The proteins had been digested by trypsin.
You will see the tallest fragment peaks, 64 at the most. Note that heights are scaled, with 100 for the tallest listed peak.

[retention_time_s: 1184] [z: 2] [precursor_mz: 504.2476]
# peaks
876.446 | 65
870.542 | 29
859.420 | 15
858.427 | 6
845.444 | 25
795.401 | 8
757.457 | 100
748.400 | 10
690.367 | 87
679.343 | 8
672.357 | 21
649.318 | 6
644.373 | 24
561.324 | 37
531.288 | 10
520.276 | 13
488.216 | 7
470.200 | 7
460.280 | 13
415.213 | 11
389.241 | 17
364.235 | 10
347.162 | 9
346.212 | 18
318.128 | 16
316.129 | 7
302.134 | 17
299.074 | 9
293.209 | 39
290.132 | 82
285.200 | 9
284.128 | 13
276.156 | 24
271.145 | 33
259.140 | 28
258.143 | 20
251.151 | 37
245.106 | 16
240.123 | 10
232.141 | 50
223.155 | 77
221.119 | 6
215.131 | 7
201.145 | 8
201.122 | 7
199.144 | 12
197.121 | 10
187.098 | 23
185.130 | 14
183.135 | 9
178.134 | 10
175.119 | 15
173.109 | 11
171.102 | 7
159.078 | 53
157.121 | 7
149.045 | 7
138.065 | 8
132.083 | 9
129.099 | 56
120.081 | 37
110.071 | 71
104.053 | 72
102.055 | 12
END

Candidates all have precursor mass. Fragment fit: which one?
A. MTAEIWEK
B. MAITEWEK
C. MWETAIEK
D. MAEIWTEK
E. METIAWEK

C = MWETAIEK.

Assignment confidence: 99%
Fragment assignments:
276.156,y2
389.241,y3
460.280,y4
561.324,y5
690.367,y6
876.446,y7
318.128,b2
258.143,y2-18
672.357,y6-18
859.420,y7-17
290.132,a2
302.134,int. ETA
488.216,int. WETA
102.055,E immonium
104.053,M immonium
Likely co-fragmented peptide: HIILLADGR (2+), giving y1 175.119, y2 232.141, b2 251.151, b3 364.235, y5 531.288, y6 644.373, y7 757.457, y8 870.542